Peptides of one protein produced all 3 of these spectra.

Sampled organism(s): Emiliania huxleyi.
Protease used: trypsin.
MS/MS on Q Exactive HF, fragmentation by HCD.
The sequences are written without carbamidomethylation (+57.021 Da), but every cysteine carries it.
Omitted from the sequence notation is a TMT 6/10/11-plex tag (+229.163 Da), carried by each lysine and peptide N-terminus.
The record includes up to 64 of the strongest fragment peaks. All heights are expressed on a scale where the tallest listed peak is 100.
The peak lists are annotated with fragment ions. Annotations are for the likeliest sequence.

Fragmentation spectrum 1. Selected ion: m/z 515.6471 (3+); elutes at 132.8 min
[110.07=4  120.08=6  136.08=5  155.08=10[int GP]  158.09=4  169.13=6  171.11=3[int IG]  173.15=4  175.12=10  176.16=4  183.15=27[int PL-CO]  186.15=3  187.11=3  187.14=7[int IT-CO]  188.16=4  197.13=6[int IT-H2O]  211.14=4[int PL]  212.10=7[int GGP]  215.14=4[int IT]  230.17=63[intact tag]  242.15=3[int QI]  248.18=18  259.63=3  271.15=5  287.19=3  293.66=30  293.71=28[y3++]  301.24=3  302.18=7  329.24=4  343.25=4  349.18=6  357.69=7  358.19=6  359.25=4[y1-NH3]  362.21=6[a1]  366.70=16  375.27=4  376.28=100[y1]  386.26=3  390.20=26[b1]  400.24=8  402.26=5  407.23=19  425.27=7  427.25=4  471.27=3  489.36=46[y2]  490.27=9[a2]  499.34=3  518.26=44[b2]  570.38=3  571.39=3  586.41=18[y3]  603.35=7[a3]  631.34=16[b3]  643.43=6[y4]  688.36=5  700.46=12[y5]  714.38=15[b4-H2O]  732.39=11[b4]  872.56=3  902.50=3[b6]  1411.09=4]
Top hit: CQITIGGPLK
Confidence in the match: very high

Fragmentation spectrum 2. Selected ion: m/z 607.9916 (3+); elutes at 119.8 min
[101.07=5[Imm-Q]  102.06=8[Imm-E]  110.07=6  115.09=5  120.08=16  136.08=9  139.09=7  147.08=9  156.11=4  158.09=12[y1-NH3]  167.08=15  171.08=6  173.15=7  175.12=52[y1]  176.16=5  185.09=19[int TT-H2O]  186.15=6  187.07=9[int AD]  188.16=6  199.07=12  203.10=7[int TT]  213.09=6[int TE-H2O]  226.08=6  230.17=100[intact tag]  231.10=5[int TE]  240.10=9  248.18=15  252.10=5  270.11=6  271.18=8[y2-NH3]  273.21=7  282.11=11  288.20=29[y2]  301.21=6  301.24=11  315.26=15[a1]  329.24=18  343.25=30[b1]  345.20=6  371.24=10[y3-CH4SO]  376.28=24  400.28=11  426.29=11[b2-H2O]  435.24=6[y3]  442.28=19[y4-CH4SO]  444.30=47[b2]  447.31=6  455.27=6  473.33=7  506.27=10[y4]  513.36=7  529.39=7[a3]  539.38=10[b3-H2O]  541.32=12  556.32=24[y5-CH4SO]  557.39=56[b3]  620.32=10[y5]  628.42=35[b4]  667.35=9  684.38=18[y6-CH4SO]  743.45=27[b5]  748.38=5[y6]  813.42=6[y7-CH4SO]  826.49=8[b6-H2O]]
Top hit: ITLADTTEQNAM(ox)LR
Confidence in the match: very high

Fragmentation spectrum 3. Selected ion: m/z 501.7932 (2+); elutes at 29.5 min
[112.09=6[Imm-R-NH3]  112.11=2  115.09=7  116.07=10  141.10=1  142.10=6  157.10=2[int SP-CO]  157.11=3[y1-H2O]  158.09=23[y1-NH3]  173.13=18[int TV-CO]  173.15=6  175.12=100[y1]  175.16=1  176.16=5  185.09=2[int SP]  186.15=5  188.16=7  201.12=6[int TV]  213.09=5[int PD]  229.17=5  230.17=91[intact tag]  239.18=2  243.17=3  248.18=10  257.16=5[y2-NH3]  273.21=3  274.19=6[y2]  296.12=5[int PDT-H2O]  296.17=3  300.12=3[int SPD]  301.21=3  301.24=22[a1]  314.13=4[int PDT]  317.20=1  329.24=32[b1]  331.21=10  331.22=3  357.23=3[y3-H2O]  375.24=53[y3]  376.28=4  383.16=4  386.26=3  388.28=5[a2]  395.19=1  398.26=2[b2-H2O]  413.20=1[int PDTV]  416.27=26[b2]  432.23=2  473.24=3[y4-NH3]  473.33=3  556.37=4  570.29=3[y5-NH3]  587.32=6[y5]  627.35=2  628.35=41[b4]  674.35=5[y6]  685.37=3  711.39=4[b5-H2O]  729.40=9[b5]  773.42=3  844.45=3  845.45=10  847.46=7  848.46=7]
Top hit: VSPDTVR
Confidence in the match: high

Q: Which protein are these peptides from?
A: Pyruvate kinase (EMIHUDRAFT_439215, R1EEU6).

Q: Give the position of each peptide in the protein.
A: ITLADTTEQNAMLR (239-252), VSPDTVR (275-281), CQITIGGPLK (282-291).

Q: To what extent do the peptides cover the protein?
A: Residues covered: 31; residues in the protein: 486; coverage: 6%.